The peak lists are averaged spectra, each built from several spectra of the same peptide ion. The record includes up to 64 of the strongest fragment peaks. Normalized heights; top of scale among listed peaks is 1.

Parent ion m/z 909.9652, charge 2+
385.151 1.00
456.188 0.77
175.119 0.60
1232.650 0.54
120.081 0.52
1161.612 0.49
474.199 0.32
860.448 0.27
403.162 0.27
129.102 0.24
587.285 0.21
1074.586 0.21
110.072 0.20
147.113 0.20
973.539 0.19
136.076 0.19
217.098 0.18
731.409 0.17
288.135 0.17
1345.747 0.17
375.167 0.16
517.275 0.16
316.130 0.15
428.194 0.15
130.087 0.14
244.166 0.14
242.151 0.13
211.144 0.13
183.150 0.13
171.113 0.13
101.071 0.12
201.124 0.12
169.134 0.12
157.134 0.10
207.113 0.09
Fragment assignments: [(175.119, "y_1"), (517.275, "y_5"), (731.409, "y_7"), (860.448, "y_8"), (973.539, "y_9"), (1074.586, "y_10"), (1161.612, "y_11"), (1232.650, "y_12"), (1345.747, "y_13"), (316.130, "b_3"), (403.162, "b_4"), (474.199, "b_5"), (587.285, "b_6"), (385.151, "b_4-H2O"), (456.188, "b_5-H2O"), (288.135, "a_3"), (375.167, "a_4"), (120.081, "F immonium")]
Top candidate: E(pyro)GFSALASTIETLAAAER
Probability: 0.99
PTMs: cyclisation to pyroglutamate on E1; Theoretical neutral mass: 1817.9159 Da; Matched intensity: 72%; Bonds covered: 11 of 17; Protein: Histidinol dehydrogenase (hisD, P06988); Protein positions: 398-415; Order not shown by the fragments: E1-F3, T12-L13, A14-E17

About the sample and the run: This sample is of Escherichia coli origin. The fragments were produced by HCD.